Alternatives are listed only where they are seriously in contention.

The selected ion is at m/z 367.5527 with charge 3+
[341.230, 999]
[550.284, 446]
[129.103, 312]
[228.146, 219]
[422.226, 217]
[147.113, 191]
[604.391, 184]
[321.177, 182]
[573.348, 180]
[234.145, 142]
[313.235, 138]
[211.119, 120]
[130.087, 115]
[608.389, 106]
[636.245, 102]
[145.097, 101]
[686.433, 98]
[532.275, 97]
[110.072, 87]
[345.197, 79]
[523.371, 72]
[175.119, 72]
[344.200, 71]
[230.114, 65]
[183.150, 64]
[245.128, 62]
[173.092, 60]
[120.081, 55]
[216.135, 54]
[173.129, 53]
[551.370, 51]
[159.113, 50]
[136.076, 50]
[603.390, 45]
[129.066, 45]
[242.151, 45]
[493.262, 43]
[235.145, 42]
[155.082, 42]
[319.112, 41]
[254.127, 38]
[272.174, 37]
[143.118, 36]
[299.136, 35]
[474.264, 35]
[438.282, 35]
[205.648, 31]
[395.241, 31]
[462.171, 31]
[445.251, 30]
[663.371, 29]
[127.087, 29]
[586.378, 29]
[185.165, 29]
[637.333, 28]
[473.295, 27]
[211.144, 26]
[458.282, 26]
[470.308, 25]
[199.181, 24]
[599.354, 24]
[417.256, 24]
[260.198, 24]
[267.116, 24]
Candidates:
1) ARLPLGATSSK [0.99]
Calculated monoisotopic mass: 1099.6350 Da | Precursor mass error: +1.2 ppm | Bond coverage: 9 of 10 | Protein: Single-strand DNA endonuclease ASTE1 (ASTE1, Q2TB18) | Organism: Homo sapiens | Residues whose order the peaks leave open: A1-R2
Explained peaks: 129.066 [int. GA]; 129.103 [y1-H2O]; 130.087 [y1-NH3]; 145.097 [int. AT-CO]; 147.113 [y1]; 155.082 [int. AT-H2O]; 173.092 [int. AT]; 183.150 [int. LP-CO]; 211.119 [b2-NH3]; 211.144 [int. LP]; 216.135 [y2-H2O]; 228.146 [b2]; 230.114 [int. GAT]; 234.145 [y2]; 242.151 [int. LGA]; 313.235 [a3]; 321.177 [y3]; 341.230 [b3]; 422.226 [y4]; 438.282 [b4]; 493.262 [y5]; 523.371 [a5]; 532.275 [y6-H2O]; 550.284 [y6]; 551.370 [b5]; 608.389 [b6]; 663.371 [y7]

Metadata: Sample source (organism): Homo sapiens. Experimental condition: strain: HEK293T; material: cells; method: Q Exactive, data-dependent MS/MS. The proteins had been digested by trypsin. Peptide fragmentation: HCD.